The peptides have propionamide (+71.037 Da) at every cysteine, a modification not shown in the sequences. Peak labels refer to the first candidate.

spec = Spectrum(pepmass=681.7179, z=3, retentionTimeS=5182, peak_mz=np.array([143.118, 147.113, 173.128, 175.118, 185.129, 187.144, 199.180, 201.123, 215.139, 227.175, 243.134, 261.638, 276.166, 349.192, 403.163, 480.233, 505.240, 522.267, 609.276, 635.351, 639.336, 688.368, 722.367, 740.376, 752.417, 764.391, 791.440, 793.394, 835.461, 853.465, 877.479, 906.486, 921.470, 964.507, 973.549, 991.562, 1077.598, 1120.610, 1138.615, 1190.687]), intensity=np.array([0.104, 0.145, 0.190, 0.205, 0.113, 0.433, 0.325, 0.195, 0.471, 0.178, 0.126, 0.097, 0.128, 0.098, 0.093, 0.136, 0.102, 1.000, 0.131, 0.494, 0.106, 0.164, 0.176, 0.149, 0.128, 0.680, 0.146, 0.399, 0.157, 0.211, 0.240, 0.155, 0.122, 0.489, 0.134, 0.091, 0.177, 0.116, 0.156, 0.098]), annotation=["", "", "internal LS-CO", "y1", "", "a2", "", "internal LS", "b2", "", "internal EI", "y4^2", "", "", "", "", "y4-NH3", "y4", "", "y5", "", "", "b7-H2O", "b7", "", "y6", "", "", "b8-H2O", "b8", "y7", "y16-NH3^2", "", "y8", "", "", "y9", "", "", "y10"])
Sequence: TLLGPEEILLSIEIPYSR - confident, 99%
Mods: none | Molecular formula: C94H155N21O29 | Theoretical neutral mass: 2042.1300 Da | Precursor error: +0.9 ppm | Bond coverage: 10 of 17 | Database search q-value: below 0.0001 | Neutral mass: 2042.132 Da | Order not fixed by the main ion series: T1-L2, L3-E7, P15-S17
Probable co-eluting peptide: LLIEHQGISFLLAEMAMK, charge 3, m/z 682.04; its peaks: y1 147.113, b2 227.175, y3 349.192, y4 480.233, y5 609.276, b7 791.440, y7 793.394, b9 991.562

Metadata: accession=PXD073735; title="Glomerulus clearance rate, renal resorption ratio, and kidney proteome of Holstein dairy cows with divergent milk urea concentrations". Source organism: Bos taurus. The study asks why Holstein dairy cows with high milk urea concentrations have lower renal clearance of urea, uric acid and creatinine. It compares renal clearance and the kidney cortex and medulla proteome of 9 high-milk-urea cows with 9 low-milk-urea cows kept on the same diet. Sample conditions: strain: German Holstein; material: kidney cortex and medulla; medium: total mixed ration, 15% crude protein. enzyme=trypsin. Source instrument: Q Exactive HF.